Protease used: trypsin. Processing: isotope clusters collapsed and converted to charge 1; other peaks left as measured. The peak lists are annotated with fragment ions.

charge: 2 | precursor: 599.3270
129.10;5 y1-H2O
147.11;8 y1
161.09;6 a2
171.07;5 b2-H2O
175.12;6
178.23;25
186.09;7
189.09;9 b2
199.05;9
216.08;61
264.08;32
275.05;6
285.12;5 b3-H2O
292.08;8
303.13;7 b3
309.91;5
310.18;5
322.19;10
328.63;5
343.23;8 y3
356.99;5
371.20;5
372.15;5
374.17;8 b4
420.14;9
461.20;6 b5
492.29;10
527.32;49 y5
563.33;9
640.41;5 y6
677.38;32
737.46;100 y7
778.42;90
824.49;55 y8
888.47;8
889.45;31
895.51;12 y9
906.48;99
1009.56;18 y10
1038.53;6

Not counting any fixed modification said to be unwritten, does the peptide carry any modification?
No, none to report.

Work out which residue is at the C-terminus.
Lysine, K.

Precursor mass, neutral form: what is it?
1196.639 Da [(m/z − 1.00728) × 2].

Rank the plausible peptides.
STNASPLPSPVK, 0.99

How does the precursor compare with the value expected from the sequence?
The calculated m/z comes out at 599.3273, for an error of -0.5 ppm.

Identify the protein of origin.
Endophilin-A (SFRICE_027060, A0A2H1WMY0, Spodoptera frugiperda), residues 367 to 378 (not unique: other genes encoding it, 2).

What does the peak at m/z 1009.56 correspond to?
m/z 1009.56 is identified as y10, representing the last 10 residues (NASPLPSPVK), charge 1+.

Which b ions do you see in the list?
b2, b3, b4 and b5.